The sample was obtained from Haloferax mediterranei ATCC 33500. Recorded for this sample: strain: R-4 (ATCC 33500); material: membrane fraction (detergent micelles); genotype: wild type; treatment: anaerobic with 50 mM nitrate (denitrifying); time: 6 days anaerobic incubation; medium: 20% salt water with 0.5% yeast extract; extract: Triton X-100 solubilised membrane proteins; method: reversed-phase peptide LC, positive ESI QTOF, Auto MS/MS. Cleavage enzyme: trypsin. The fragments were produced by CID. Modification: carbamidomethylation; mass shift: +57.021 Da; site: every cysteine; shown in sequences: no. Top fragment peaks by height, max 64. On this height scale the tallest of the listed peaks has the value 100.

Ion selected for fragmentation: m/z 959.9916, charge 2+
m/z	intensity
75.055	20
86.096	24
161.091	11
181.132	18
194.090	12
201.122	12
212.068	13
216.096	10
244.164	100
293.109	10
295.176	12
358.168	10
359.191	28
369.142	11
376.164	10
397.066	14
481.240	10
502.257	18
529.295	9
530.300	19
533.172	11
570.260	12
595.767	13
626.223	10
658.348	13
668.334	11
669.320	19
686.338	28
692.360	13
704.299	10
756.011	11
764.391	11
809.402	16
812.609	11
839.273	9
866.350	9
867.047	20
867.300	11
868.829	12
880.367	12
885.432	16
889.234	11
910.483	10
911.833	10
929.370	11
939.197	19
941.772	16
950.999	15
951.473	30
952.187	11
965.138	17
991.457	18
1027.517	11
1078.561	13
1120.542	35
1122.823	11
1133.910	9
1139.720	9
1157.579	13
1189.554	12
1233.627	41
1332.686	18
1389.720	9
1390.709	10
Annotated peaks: 244.16 is y2, 359.19 is y3, 529.30 is y5, 692.36 is y6, 1120.54 is y10, 1233.63 is y11, 1332.69 is y12, 1389.72 is y13, 809.40 is y15 2+, 201.12 is b2, 686.34 is b7, 658.35 is y12-NH3 2+, 668.33 is b7-H2O, 669.32 is b7-NH3, 951.47 is parent-NH3 2+, 216.10 is TN internal, 86.10 is L/I immonium
Assignment: LSTNNGVIDLEAYGIDPK (99%)
Mods: none; Calculated monoisotopic mass: 1917.9684 Da; Error: +0.1 ppm; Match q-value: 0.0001; Residues the ladder does not order: L1-S2, D9-A12, G14-I15, P17-K18